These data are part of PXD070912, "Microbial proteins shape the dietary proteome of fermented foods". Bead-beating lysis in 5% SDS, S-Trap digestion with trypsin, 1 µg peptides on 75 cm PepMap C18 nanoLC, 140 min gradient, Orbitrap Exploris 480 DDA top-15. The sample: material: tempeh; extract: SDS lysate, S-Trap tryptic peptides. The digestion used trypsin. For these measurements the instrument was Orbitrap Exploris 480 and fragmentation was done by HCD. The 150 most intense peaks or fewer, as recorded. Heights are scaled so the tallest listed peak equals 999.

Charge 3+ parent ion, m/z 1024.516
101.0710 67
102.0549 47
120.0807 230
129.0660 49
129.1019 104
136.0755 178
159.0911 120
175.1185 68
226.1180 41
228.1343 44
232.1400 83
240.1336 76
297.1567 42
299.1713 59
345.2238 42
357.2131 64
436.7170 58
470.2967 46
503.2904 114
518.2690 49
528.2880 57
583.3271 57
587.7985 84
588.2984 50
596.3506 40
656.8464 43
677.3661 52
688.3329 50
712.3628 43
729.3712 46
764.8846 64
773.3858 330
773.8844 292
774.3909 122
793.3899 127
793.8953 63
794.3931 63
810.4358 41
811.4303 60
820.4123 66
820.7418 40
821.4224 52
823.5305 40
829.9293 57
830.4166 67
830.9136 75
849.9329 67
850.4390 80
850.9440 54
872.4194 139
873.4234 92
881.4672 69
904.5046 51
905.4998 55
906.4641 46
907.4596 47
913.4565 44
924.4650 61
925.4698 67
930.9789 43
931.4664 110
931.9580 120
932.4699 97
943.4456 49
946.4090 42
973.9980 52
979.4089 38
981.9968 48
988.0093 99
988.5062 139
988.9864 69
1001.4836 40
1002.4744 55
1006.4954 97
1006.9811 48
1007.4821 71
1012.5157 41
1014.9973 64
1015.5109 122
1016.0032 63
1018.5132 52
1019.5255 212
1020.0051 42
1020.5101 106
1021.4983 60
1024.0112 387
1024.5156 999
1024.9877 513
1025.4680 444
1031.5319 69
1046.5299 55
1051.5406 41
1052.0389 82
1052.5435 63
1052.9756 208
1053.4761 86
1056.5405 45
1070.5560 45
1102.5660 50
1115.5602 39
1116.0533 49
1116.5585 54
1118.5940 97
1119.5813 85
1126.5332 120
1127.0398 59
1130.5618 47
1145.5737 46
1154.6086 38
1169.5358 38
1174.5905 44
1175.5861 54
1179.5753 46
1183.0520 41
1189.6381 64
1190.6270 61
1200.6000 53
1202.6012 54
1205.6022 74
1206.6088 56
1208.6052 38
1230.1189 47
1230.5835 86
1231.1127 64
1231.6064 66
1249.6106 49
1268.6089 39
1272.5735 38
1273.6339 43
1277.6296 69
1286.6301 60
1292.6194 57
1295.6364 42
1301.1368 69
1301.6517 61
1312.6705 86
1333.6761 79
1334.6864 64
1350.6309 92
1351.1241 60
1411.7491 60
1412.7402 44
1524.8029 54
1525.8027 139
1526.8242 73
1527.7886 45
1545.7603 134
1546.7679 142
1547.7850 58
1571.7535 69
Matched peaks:
- 175.12: y_1
- 232.14: y_2
- 345.22: y_3
- 677.37: y_6
- 904.50: y_8
- 1019.53: y_9
- 1118.59: y_10
- 1189.64: y_11
- 1333.68: y_13
- 1545.76: y_15
- 773.39: y_15²⁺
- 830.42: y_16²⁺
- 1301.14: y_24²⁺
- 357.21: b_4
- 470.30: b_5
- 1070.56: b_10
- 1312.67: b_12
- 656.85: b_12²⁺
- 1411.75: b_13
- 1525.80: b_14
- 1292.62: y_24-NH3²⁺
- 240.13: b_3-H2O
- 583.33: b_6-H2O
- 1295.64: b_12-NH3
- 1018.51: prec-NH3³⁺
- 299.17: internal LNA
- 102.05: imm E
- 120.08: imm F
- 773.88: y_15²⁺ M+1
- 774.39: y_15²⁺ M+2
- 830.91: y_16²⁺ M+1
- 905.50: y_8 M+1
- 1334.69: y_13 M+1
- 1412.74: b_13 M+1
- 1546.77: y_15 M+1
Top hit: GTVVLMPKN[+0.9840]ELEVNPDGSAVDNLNAFLGR at M+1 (leaning, 75%); GTVVLMPKN[+0.9840]ELEVN[+0.9840]PDGSAVDNLNAFLGR (doubtful, 10%)
The extra dalton could be deamidation or an isotope peak.
Observed mass: 3070.526 Da (M+1 peak)